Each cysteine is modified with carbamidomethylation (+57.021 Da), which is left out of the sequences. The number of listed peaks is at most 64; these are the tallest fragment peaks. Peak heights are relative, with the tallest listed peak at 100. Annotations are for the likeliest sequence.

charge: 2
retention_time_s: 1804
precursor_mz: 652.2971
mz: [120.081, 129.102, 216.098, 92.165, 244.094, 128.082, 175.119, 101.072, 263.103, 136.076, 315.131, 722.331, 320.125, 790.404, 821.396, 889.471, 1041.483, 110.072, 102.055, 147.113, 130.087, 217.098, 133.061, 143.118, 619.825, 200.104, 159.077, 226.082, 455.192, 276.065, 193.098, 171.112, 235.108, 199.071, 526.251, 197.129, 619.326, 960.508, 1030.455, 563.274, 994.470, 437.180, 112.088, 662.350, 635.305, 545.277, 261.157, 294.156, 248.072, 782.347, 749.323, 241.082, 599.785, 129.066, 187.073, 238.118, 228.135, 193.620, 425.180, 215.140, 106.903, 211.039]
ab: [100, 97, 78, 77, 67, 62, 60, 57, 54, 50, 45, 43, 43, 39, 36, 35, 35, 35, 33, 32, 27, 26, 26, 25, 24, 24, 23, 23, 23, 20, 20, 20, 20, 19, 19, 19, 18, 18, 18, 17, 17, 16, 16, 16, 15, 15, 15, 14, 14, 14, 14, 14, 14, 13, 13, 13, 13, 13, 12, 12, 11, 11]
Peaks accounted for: 120.081 immonium F; 129.102 y1-H2O; 130.087 y1-NH3; 136.076 immonium Y; 147.113 y1; 235.108 a2; 261.157 y2; 263.103 b2; 320.125 b3; 635.305 y6; 722.331 y7; 821.396 y8; 1041.483 y10
Leading candidate: FDGYVSDSATNK (near certain)
PTMs: none | Molecular formula: C56H82N14O22 | Bonds covered: 7 of 11 | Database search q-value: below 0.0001 | Protein match: Long-chain fatty acid transport protein 1 (Slc27a1, Q60714) | Protein positions: 463-474 | Organism: Mus musculus | Measured neutral mass: 1302.580 Da | Order not shown by the fragments: F1-D2, D7-T10

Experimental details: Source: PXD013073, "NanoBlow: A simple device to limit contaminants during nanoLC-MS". organism=Mus musculus. Sample details: material: brain tryptic digest; dose: 100 ng peptide injected. The sample was digested using trypsin. Fragmentation: HCD; instrument: Q Exactive.